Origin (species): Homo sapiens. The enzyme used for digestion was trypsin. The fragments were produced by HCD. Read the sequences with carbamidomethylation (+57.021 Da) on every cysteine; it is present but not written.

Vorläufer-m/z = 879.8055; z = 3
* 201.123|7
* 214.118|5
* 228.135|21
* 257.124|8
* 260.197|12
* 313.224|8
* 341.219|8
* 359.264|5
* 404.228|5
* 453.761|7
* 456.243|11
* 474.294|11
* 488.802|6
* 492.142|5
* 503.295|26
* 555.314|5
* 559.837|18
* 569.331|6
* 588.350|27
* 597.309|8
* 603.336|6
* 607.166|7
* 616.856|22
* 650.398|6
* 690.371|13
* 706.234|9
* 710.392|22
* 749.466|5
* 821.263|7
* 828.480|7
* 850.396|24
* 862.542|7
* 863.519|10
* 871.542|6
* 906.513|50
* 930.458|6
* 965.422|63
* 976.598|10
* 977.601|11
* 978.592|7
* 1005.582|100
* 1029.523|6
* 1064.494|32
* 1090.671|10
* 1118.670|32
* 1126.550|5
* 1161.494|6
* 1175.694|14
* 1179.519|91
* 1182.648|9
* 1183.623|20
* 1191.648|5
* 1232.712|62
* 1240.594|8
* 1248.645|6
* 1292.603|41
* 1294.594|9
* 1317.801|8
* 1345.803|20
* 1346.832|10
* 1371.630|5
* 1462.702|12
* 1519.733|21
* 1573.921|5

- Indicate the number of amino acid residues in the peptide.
  Peptide length = 24 residues.

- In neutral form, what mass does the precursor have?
  2636.395 Da = 3 × (m/z − 1.00728).

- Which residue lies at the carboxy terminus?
  Lysine, symbol K.

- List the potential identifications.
  [+43.0058]-VNPSRLPVVIGGLLDVDCSEDVIK
Conf.: very high
Other possibilities: none in contention

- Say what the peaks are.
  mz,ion
228.135,IGG internal
257.124,b2
260.197,y2
341.219,IGGL internal
359.264,y3
404.228,b7++
453.761,b8++
474.294,y4
492.142,DCSE internal
503.295,b9++
559.837,b10++
588.350,b11++
597.309,b5
603.336,y5
616.856,b12++
650.398,PSRLPV internal
690.371,y6
710.392,b6
828.480,b16-NH3++
850.396,y7
906.513,b8
965.422,y8
1005.582,b9
1064.494,y9
1090.671,a10
1118.670,b10
1161.494,y10-H2O
1175.694,b11
1179.519,y10
1232.712,b12
1292.603,y11
1317.801,a13
1345.803,b13
1462.702,y13
1519.733,y14
1573.921,b15

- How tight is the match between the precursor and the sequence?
  We calculate m/z 879.8021, so the error is +3.9 ppm.

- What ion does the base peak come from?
  m/z 1005.582 = b9; the first 9 residues (VNPSRLPVV), charge 1+.

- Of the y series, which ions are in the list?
  y2, y3, y4, y5, y6, y7, y8, y9, y10, y11, y13 and y14.

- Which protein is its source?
  Clathrin heavy chain 1 (CLTC, Q00610), residues 807 to 830.